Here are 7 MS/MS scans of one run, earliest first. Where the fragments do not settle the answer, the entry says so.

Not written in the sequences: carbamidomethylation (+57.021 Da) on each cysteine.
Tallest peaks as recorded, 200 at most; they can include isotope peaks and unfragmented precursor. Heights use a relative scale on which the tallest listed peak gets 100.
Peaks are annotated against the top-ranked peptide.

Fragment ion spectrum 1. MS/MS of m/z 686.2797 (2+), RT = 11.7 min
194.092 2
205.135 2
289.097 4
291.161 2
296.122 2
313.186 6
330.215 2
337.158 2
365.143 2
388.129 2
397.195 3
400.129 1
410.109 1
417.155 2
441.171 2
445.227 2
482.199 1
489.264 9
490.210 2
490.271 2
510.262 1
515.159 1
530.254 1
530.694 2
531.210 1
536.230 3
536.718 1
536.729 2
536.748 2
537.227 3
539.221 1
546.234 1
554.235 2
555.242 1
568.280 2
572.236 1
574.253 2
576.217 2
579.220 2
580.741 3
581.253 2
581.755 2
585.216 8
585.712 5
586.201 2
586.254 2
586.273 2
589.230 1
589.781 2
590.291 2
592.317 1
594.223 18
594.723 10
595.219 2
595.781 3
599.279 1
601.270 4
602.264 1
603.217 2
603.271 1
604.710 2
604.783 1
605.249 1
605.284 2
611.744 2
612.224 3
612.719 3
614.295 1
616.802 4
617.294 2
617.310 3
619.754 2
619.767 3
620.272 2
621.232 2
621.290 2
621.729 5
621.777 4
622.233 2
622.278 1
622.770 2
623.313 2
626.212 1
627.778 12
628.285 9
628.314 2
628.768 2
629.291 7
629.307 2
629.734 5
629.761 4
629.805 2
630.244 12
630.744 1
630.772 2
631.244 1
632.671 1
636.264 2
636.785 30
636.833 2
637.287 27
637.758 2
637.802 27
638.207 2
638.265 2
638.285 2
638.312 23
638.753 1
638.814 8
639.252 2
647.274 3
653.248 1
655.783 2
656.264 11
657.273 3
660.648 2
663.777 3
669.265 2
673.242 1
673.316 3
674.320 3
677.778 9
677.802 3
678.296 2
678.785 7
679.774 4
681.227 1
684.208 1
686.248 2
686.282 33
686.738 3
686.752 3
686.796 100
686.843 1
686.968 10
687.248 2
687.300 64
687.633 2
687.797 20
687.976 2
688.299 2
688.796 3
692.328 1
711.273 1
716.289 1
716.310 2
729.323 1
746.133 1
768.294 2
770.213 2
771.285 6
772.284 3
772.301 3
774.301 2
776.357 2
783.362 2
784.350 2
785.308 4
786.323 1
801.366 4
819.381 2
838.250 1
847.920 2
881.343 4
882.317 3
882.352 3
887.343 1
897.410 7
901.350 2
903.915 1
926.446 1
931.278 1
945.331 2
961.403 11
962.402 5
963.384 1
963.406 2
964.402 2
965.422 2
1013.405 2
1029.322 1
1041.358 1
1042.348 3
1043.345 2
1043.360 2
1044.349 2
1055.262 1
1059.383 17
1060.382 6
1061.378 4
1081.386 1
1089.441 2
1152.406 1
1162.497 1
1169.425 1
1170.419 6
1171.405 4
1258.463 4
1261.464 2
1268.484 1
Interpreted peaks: 291.16 (y3) | 489.26 (y5) | 656.26 (y6) | 771.29 (y7) | 1059.38 (y9) | 594.22 (y10^2+) | 1258.46 (y11) | 629.73 (y11^2+) | 313.19 (b3) | 601.27 (b5) | 716.31 (b6) | 1081.39 (b9) | 673.32 (y7-H3PO4) | 337.16 (y7-H3PO4^2+) | 801.37 (y8-H3PO4) | 881.34 (y8-H2O) | 882.32 (y8-NH3) | 441.17 (y8-H2O^2+) | 961.40 (y9-H3PO4) | 1041.36 (y9-H2O) | 1042.35 (y9-NH3) | 1089.44 (y10-H3PO4) | 1169.43 (y10-H2O) | 1170.42 (y10-NH3) | 585.22 (y10-H2O^2+) | 580.74 (y11-H3PO4^2+) | 621.23 (y11-NH3^2+) | 785.31 (b7-H3PO4) | 677.78 (p-NH3^2+) | 686.28 (p^2+) | 417.16 (QCQ internal) | 490.27 (y5 iso1) | 594.72 (y10^2+ iso1) | 595.22 (y10^2+ iso2) | 657.27 (y6 iso1) | 772.28 (y7 iso1) | 882.35 (y8-H2O iso1) | 962.40 (y9-H3PO4 iso1) | 963.41 (y9-H3PO4 iso2) | 964.40 (y9-H3PO4 iso3) | 1043.35 (y9-NH3 iso1) | 1043.36 (y9-NH3 iso1) | 1044.35 (y9-NH3 iso2) | 1060.38 (y9 iso1) | 1061.38 (y9 iso2)
Peptide call: IAQCQDS(ph)PTSGK - 98%
Mass error: -6.5 ppm | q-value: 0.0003 | Species: Homo sapiens

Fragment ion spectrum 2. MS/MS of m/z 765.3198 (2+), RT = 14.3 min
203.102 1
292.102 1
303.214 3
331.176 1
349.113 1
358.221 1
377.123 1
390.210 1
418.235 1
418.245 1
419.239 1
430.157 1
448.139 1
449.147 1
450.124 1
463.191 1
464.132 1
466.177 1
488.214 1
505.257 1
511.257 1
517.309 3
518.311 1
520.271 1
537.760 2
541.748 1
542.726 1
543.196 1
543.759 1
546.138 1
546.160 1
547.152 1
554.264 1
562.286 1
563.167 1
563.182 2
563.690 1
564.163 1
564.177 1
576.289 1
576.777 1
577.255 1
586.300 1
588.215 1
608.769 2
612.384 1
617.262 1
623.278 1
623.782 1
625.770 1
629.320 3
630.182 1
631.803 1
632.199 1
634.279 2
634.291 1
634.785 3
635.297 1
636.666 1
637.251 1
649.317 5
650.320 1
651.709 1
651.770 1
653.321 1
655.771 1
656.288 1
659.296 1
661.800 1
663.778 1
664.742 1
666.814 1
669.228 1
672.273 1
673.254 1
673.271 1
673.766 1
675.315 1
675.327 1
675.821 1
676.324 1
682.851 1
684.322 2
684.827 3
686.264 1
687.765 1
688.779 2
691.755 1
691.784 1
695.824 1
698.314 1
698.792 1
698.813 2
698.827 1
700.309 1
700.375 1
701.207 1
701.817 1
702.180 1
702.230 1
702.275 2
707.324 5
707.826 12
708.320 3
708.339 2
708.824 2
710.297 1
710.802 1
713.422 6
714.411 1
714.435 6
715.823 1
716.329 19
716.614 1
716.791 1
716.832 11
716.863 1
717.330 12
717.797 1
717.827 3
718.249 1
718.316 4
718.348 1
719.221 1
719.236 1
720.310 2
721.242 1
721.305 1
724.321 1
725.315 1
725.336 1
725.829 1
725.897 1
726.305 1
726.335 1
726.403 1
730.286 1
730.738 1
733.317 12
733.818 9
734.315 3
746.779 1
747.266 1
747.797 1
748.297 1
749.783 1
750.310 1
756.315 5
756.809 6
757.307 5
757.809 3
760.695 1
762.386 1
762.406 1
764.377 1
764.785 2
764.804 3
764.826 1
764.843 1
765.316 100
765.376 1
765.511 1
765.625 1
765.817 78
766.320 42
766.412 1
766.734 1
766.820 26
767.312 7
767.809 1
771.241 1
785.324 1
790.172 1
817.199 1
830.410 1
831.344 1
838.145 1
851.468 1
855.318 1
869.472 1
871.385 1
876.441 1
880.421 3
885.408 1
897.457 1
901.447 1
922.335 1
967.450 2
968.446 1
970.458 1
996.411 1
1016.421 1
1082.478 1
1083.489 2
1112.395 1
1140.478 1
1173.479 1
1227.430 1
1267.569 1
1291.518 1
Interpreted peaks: 303.21 (y2) | 418.25 (y3) | 517.31 (y4) | 713.42 (y6) | 880.42 (y7) | 967.45 (y8) | 1082.48 (y9) | 541.75 (y9^2+) | 577.26 (y10^2+) | 1267.57 (y11) | 634.29 (y11^2+) | 563.18 (b5) | 817.20 (b7) | 1112.40 (b10) | 1227.43 (b11) | 869.47 (y8-H3PO4) | 625.77 (y11-NH3^2+) | 546.16 (b5-NH3) | 632.20 (b6-H2O) | 719.24 (b7-H3PO4) | 1291.52 (b12-CH4SO) | 349.11 (a3) | 716.33 (p-H3PO4^2+) | 733.32 (p-CH4SO^2+) | 756.32 (p-H2O^2+) | 756.81 (p-NH3^2+) | 765.32 (p^2+) | 518.31 (y4 iso1) | 716.83 (p-H3PO4^2+ iso1) | 717.33 (p-H3PO4^2+ iso2) | 717.83 (p-H3PO4^2+ iso3) | 733.82 (p-CH4SO^2+ iso1) | 734.32 (p-CH4SO^2+ iso2) | 757.31 (p-NH3^2+ iso1) | 757.81 (p-NH3^2+ iso2) | 968.45 (y8 iso1) | 1083.49 (y9 iso1)
Peptide call: M(ox)DNADSS(ph)PVVDKR - 90%; or M(ox)DNADS(ph)SPVVDKR - 5%
The doubt is over which residue is modified.
Mass error: +1.4 ppm | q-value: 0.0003 | Species: Homo sapiens

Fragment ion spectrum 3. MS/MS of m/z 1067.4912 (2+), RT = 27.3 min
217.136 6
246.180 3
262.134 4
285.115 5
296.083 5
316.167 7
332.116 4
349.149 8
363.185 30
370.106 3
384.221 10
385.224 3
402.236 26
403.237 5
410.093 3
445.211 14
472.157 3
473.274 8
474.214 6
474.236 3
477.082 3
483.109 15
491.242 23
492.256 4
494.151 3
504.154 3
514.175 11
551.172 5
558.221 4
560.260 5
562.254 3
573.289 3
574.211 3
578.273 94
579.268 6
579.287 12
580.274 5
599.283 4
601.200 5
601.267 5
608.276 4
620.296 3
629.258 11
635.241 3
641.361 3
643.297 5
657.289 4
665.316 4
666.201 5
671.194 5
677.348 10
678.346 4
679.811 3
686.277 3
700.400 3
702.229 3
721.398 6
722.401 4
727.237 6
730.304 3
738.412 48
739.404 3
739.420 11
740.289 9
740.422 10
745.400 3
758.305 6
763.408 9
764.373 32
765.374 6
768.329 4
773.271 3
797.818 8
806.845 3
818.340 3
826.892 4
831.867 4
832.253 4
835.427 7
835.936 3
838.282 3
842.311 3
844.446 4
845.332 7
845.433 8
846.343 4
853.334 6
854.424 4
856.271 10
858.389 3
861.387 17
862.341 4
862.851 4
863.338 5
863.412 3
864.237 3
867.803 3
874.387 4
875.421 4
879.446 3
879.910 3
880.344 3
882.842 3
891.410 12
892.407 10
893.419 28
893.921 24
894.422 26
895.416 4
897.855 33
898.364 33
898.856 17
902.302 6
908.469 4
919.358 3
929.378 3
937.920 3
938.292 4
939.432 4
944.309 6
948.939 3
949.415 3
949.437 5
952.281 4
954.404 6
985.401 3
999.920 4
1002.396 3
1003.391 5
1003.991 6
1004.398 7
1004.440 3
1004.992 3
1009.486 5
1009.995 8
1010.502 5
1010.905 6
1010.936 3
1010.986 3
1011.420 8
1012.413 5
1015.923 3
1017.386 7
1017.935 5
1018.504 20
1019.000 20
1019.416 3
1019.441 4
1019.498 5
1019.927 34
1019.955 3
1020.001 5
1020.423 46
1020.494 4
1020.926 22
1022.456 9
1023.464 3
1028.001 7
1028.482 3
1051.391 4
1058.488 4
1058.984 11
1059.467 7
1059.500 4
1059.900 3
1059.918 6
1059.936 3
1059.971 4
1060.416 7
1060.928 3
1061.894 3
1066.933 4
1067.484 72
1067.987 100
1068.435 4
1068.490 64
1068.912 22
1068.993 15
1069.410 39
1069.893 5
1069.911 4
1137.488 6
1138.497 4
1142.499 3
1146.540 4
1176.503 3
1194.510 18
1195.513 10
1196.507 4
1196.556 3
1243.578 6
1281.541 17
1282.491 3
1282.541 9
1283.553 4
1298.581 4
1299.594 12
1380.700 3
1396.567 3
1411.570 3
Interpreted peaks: 402.24 (y4) | 473.27 (y5) | 641.36 (y7) | 738.41 (y8) | 1146.54 (y12) | 1243.58 (y13) | 893.42 (y18^2+) | 349.15 (b3) | 657.29 (b6) | 891.41 (b8) | 1396.57 (b13) | 384.22 (y4-H2O) | 721.40 (y8-NH3) | 844.45 (y18-H3PO4^2+) | 908.47 (y19-H3PO4^2+) | 948.94 (y19-NH3^2+) | 874.39 (b8-NH3) | 1298.58 (b13-H3PO4) | 863.41 (a8) | 1018.50 (p-H3PO4^2+) | 1058.49 (p-H2O^2+) | 1058.98 (p-NH3^2+) | 1067.48 (p^2+) | 385.22 (y4-H2O iso1) | 403.24 (y4 iso1) | 722.40 (y8-NH3 iso1) | 739.42 (y8 iso1) | 740.42 (y8 iso2) | 892.41 (b8 iso1) | 893.92 (y18^2+ iso1) | 894.42 (y18^2+ iso2) | 949.44 (y19-NH3^2+ iso1) | 1019.00 (p-H3PO4^2+ iso1) | 1019.50 (p-H3PO4^2+ iso2) | 1020.00 (p-H3PO4^2+ iso3) | 1067.99 (p^2+ iso1) | 1068.49 (p^2+ iso2) | 1068.99 (p^2+ iso3)
Peptide call: GYQPPNPHPGPSS(ph)PPAAPASK - 45%; or GYQPPNPHPGPS(ph)SPPAAPASK - 10%
The doubt is over which residue is modified.

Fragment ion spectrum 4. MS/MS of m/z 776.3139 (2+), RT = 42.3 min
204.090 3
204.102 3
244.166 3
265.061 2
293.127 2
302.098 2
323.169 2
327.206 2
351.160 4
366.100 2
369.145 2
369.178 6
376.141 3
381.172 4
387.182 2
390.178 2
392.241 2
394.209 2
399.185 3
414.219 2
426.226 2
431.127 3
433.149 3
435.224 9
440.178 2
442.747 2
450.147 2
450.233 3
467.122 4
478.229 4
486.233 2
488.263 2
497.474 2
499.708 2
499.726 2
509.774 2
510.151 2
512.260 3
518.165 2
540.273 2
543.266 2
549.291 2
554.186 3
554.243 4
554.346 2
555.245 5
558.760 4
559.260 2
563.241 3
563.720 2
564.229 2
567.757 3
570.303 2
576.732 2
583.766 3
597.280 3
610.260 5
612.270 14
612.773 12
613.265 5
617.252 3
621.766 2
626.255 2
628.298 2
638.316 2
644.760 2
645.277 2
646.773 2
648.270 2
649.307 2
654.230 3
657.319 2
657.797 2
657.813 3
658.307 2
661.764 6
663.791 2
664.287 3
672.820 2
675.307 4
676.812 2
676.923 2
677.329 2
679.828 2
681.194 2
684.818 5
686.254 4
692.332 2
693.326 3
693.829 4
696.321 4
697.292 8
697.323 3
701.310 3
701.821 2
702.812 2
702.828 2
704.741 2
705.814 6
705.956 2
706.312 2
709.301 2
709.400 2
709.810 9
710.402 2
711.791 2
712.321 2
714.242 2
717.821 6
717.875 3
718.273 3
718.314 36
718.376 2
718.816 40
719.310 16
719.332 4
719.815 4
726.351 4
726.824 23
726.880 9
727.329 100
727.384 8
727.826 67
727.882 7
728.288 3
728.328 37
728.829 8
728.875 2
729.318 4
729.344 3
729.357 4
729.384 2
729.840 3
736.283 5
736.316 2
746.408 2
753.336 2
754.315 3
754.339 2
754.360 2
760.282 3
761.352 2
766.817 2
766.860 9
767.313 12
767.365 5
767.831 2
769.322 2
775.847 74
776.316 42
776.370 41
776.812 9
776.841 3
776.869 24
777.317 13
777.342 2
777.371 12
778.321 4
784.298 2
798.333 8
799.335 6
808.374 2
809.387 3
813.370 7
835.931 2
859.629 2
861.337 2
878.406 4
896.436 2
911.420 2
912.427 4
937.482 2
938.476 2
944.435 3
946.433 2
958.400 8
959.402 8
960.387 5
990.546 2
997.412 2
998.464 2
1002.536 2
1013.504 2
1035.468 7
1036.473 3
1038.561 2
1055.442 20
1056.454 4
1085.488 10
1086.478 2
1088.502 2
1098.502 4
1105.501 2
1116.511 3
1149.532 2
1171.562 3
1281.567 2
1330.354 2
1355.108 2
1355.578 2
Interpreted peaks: 390.18 (y3) | 610.26 (y5) | 697.29 (y6) | 798.33 (y7) | 911.42 (y8) | 998.46 (y9) | 499.73 (y9^2+) | 1085.49 (y10) | 265.06 (b2) | 366.10 (b3) | 554.19 (b5) | 754.32 (b7) | 369.18 (b4-H3PO4) | 736.28 (b7-H2O) | 727.33 (p-H3PO4^2+) | 767.31 (p-H2O^2+) | 776.32 (p^2+) | 727.83 (p-H3PO4^2+ iso1) | 728.33 (p-H3PO4^2+ iso2) | 728.83 (p-H3PO4^2+ iso3) | 776.81 (p^2+ iso1) | 777.32 (p^2+ iso2) | 799.34 (y7 iso1)
Peptide call: S(ph)PTTSSITSGYFSH - 45%

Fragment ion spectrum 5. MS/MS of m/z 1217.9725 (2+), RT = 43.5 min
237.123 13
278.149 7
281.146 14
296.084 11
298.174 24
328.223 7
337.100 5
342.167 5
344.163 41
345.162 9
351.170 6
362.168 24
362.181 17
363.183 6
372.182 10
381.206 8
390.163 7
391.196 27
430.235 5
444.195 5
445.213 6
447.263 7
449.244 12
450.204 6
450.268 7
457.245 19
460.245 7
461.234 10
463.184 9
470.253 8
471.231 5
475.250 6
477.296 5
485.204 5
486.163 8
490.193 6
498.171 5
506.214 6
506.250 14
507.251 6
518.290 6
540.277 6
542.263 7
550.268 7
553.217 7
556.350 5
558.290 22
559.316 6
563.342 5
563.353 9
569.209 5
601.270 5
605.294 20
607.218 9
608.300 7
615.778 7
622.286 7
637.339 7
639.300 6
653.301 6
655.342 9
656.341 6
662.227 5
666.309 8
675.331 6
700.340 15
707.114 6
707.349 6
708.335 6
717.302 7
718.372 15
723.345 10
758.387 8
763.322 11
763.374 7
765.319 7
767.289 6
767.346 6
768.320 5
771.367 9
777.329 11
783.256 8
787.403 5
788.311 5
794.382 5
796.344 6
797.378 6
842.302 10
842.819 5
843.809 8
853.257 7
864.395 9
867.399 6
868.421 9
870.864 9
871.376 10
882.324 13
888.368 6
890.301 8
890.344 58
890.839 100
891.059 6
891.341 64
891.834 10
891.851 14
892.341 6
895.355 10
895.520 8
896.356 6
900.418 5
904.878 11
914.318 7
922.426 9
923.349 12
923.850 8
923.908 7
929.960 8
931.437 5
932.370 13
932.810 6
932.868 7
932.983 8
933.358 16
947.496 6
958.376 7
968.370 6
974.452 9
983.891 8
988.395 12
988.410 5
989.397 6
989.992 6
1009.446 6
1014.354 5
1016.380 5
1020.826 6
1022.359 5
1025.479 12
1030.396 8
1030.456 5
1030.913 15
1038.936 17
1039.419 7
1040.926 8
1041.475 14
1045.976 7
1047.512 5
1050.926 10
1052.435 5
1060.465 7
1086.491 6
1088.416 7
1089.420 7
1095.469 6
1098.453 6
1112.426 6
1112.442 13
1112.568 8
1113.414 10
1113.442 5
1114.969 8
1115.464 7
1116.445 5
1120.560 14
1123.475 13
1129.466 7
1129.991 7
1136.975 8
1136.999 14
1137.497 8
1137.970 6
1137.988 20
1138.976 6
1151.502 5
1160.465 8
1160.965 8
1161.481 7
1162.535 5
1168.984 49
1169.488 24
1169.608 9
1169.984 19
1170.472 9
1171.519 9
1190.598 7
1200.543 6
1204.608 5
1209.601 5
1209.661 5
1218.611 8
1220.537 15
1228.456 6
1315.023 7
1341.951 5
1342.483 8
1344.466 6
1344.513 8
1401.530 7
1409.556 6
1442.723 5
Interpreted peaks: 391.20 (y3) | 506.21 (y4) | 605.29 (y5) | 765.32 (y6) | 1112.44 (y9) | 1342.48 (y11) | 890.34 (y15^2+) | 362.17 (b3) | 988.40 (y17-H3PO4^2+) | 1038.94 (y18-H3PO4^2+) | 1095.47 (y19-H3PO4^2+) | 344.16 (b3-H2O) | 457.25 (b4-H2O) | 558.29 (b5-H3PO4) | 655.34 (b6-H3PO4) | 1168.98 (p-H3PO4^2+) | 328.22 (ITI internal) | 656.34 (b6-H3PO4 iso1) | 890.84 (y15^2+ iso1) | 891.34 (y15^2+ iso2) | 891.85 (y15^2+ iso3) | 1113.44 (y9 iso1) | 1169.49 (p-H3PO4^2+ iso1) | 1169.98 (p-H3PO4^2+ iso2)
Peptide call: M(ox)ITIT(ph)PPDQDDSMECVDSER - 85%
Mass error: -2.9 ppm | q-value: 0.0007 | Species: Homo sapiens

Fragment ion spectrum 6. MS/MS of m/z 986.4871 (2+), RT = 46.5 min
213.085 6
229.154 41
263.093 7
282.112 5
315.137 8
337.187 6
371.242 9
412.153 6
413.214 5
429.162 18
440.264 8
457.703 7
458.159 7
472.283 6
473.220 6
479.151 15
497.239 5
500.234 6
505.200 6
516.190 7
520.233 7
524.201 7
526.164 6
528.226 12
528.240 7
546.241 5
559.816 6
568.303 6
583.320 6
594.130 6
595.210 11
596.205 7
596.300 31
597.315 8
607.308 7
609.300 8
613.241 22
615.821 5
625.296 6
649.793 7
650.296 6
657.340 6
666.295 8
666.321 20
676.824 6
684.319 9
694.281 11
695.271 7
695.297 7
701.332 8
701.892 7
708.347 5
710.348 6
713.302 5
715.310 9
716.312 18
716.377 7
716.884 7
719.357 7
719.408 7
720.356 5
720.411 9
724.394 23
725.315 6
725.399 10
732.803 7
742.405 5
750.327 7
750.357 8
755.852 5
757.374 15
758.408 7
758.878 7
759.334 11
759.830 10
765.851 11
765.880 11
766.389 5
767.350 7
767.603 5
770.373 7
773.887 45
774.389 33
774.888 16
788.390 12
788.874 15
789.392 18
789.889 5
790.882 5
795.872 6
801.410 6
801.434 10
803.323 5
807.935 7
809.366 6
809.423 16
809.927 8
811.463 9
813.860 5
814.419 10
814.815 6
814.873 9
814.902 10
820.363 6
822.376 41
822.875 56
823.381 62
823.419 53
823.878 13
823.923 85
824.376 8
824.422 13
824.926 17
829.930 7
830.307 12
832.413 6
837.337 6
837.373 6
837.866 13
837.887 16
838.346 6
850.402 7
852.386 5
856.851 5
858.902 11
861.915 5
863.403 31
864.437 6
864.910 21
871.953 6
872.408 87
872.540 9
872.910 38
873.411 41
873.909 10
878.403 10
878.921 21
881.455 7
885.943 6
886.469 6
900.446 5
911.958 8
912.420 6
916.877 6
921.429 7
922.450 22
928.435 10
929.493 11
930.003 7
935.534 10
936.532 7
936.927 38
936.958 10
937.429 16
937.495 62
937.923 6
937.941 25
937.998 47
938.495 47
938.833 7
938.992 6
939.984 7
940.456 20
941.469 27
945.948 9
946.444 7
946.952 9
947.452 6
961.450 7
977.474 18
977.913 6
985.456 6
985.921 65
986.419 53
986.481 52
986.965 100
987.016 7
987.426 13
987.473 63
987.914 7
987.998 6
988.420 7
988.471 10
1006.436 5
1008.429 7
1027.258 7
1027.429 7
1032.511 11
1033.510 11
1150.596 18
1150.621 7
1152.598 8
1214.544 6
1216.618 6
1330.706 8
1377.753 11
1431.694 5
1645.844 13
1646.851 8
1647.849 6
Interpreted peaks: 229.15 (y2) | 940.46 (y9) | 1150.60 (y11) | 1377.75 (y13) | 878.92 (y16^2+) | 595.21 (b5) | 694.28 (b6) | 822.38 (b7) | 1032.51 (b9) | 822.88 (b15^2+) | 872.41 (b16^2+) | 829.93 (y16-H3PO4^2+) | 497.24 (b5-H3PO4) | 596.30 (b6-H3PO4) | 724.39 (b7-H3PO4) | 559.82 (b11-H3PO4^2+) | 1330.71 (b13-H3PO4) | 716.38 (b14-H3PO4^2+) | 773.89 (b15-H3PO4^2+) | 813.86 (b15-H2O^2+) | 1645.84 (b16-H3PO4) | 823.42 (b16-H3PO4^2+) | 863.40 (b16-H2O^2+) | 871.95 (b17-H3PO4^2+) | 912.42 (b17-NH3^2+) | 937.50 (p-H3PO4^2+) | 977.47 (p-H2O^2+) | 986.48 (p^2+) | 213.09 (PD internal) | 429.16 (PDTD internal) | 479.15 (PS(ph)DV internal) | 528.23 (PDTDV internal) | 607.31 (PLPSPD internal) | 613.24 (PSPDTD internal) | 716.88 (b14-H3PO4^2+ iso1) | 725.40 (b7-H3PO4 iso1) | 774.39 (b15-H3PO4^2+ iso1) | 774.89 (b15-H3PO4^2+ iso2) | 823.38 (b15^2+ iso1) | 823.88 (b15^2+ iso2) | 823.92 (b16-H3PO4^2+ iso1) | 824.38 (b15^2+ iso3) | 824.42 (b16-H3PO4^2+ iso2) | 824.93 (b16-H3PO4^2+ iso3) | 872.91 (b16^2+ iso1) | 873.41 (b16^2+ iso2) | 873.91 (b16^2+ iso3) | 938.00 (p-H3PO4^2+ iso1) | 938.50 (p-H3PO4^2+ iso2) | 938.99 (p-H3PO4^2+ iso3) | 1033.51 (b9 iso1) | 1646.85 (b16-H3PO4 iso1) | 1647.85 (b16-H3PO4 iso2)
Peptide call: KSPS(ph)DVKPLPSPDTDVPL - 65%; or KS(ph)PSDVKPLPSPDTDVPL - 30%
The doubt is over which residue is modified.
Species: Homo sapiens

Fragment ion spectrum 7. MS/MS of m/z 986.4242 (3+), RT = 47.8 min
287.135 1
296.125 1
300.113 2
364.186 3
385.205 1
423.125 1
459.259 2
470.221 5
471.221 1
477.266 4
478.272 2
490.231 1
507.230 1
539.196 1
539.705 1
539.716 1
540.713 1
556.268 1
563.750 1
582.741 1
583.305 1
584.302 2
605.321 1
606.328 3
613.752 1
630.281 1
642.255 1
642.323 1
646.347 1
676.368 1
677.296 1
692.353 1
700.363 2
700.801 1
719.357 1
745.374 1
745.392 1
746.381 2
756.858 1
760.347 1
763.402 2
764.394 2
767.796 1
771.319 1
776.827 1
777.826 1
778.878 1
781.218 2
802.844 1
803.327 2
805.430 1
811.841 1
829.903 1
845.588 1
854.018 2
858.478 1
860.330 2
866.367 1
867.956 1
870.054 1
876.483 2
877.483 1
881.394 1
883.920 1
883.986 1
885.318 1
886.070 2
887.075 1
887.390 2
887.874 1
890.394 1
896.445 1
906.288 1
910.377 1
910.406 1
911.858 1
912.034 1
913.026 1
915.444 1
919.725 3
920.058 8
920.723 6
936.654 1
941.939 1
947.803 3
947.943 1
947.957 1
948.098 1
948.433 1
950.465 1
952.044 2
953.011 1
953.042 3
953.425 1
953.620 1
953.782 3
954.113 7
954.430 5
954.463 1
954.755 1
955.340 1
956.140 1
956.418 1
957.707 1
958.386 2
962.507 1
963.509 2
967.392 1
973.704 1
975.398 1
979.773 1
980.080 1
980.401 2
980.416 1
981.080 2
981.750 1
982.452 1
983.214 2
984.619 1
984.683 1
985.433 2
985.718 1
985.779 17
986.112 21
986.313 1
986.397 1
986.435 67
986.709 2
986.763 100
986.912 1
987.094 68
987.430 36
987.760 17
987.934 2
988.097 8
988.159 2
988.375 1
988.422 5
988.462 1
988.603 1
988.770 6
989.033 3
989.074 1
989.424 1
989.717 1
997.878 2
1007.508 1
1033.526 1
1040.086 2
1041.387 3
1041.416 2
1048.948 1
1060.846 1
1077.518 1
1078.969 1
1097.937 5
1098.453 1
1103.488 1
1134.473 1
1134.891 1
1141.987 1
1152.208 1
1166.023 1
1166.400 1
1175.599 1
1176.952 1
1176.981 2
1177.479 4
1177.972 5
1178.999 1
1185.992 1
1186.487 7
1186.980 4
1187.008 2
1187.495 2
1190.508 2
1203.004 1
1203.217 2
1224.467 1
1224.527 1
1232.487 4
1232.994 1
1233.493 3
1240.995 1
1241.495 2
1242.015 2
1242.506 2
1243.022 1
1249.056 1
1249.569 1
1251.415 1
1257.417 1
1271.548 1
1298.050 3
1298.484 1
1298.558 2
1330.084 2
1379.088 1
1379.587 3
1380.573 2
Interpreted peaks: 1224.47 (y10) | 776.83 (y13^2+) | 860.33 (y14^2+) | 997.88 (y17^2+) | 1041.42 (y18^2+) | 1097.94 (y19^2+) | 1176.98 (y21^2+) | 1241.00 (y22^2+) | 1379.09 (y24^2+) | 919.73 (y24^3+) | 364.19 (b3) | 477.27 (b4) | 605.32 (b5) | 692.35 (b6) | 763.40 (b7) | 876.48 (b8) | 963.51 (b9) | 563.75 (y10-H3PO4^2+) | 1048.95 (y19-H3PO4^2+) | 1232.49 (y22-NH3^2+) | 1330.08 (y24-H3PO4^2+) | 459.26 (b4-H2O) | 745.37 (b7-H2O) | 746.38 (b7-NH3) | 858.48 (b8-H2O) | 1033.53 (b10-NH3) | 953.78 (p-H3PO4^3+) | 980.40 (p-H2O^3+) | 287.14 (QSA internal) | 478.27 (b4 iso1) | 877.48 (b8 iso1) | 920.06 (y24^3+ iso1) | 954.11 (p-H3PO4^3+ iso1) | 1177.48 (y21^2+ iso1) | 1177.97 (y21^2+ iso2) | 1232.99 (y22-NH3^2+ iso1) | 1233.49 (y22-NH3^2+ iso2) | 1241.50 (y22^2+ iso1) | 1379.59 (y24^2+ iso1)
Peptide call: TVYLQSALSSSTS(ph)AEKFPS(ph)PHPS(ph)PAK - 50%; or TVYLQSALSSS(ph)TSAEKFPS(ph)PHPS(ph)PAK - 15%; or TVYLQSALSS(ph)STSAEKFPS(ph)PHPS(ph)PAK - 10%; or TVYLQSALSSST(ph)SAEKFPS(ph)PHPS(ph)PAK - 5%
The doubt is over which residue is modified.

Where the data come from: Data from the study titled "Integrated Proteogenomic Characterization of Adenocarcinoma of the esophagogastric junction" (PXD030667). Taxon: Homo sapiens. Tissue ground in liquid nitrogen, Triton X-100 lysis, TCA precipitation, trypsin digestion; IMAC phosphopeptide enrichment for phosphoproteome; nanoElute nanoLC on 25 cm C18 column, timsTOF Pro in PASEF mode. Digestion enzyme: trypsin.